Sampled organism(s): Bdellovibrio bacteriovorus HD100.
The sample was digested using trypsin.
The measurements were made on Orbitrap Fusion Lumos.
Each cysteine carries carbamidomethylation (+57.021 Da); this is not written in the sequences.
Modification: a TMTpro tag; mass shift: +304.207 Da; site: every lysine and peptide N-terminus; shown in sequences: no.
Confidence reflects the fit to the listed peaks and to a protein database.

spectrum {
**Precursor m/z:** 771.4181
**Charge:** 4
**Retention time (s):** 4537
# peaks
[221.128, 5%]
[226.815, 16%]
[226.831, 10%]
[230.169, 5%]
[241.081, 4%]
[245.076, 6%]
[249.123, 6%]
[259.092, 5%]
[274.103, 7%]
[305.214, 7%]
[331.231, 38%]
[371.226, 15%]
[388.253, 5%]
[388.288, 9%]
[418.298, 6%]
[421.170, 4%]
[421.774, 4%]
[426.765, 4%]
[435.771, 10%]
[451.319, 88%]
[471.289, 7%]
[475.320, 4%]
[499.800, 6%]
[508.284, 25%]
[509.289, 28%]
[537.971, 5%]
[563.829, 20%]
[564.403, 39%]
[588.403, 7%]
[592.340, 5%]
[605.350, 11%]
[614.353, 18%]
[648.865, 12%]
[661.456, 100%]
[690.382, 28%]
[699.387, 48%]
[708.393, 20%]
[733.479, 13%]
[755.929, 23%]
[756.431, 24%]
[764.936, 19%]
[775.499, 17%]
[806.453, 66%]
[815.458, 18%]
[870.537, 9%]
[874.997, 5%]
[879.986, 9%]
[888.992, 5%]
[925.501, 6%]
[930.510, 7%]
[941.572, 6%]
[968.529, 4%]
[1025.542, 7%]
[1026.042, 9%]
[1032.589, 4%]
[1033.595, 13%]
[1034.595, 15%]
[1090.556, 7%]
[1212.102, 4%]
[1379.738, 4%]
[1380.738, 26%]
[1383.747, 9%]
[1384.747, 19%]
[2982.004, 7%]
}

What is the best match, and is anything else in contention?
LTLTHAGQTSTLTFTGDEENPLK [near certain, 99%]

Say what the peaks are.
ion	m/z
int(TF-CO)	221.13
int(EE-H2O)	241.08
int(DE)	245.08
int(TF)	249.12
int(EE)	259.09
int(TGD)	274.10
intact tag	305.21
y3²⁺	331.23
y4²⁺	388.25
b1	418.30
int(FTGD)	421.17
b5-H2O²⁺	426.77
b5²⁺	435.77
y1	451.32
b6²⁺	471.29
b7²⁺	499.80
b8²⁺	563.83
y2	564.40
b9-H2O²⁺	605.35
b9²⁺	614.35
b10-H2O²⁺	648.87
y3	661.46
b11-H2O²⁺	699.39
b11²⁺	708.39
b4	733.48
b12-H2O²⁺	755.93
b12-H2O²⁺ M+1	756.43
b12²⁺	764.94
y4	775.50
b13-H2O²⁺	806.45
b13²⁺	815.46
b5	870.54
b14-H2O²⁺	879.99
b14²⁺	888.99
b15-H2O²⁺	930.51
b6	941.57
b17²⁺	1025.54
b17²⁺ M+1	1026.04